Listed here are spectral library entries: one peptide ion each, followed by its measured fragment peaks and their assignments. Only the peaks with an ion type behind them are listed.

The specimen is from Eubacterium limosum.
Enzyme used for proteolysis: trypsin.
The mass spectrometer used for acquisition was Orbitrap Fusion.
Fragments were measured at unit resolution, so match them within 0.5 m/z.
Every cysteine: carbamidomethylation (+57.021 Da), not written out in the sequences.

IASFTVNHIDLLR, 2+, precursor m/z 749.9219
516.40	66	y4
629.39	76	y5
658.14	193	y11 2+
693.48	98	y12 2+
715.49	999	b7-H2O
740.89	94	prec-H2O 2+
870.62	37	b8
880.64	118	y7
881.58	51	y7 iso1
979.63	82	y8
1080.77	59	y9
1098.70	48	b10
Chance of being right: 0.99

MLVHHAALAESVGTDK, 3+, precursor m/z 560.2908
217.20	156	a2
380.83	424	b7 2+
402.24	61	y4-H2O
403.69	65	y8 2+
420.12	324	y4
421.26	64	y4 iso1
437.38	999	b8 2+
460.16	108	y9 2+
472.92	837	b9 2+
519.31	135	y5
520.35	42	y5 iso1
537.45	604	b10 2+
554.43	310	prec-H2O 3+
581.15	242	b11 2+
599.99	125	y12 2+
606.37	455	y6
607.30	148	y6 iso1
618.50	43	b5
621.36	241	b12-H2O 2+
668.56	193	y13 2+
689.32	43	b6
718.11	981	y14 2+
735.42	532	y7
736.44	104	y7 iso1
760.35	97	b7
774.66	297	y15 2+
806.48	489	y8
807.57	176	y8 iso1
873.54	54	b8
919.52	184	y9
920.54	100	y9 iso1
944.58	60	b9
Chance of being right: 0.99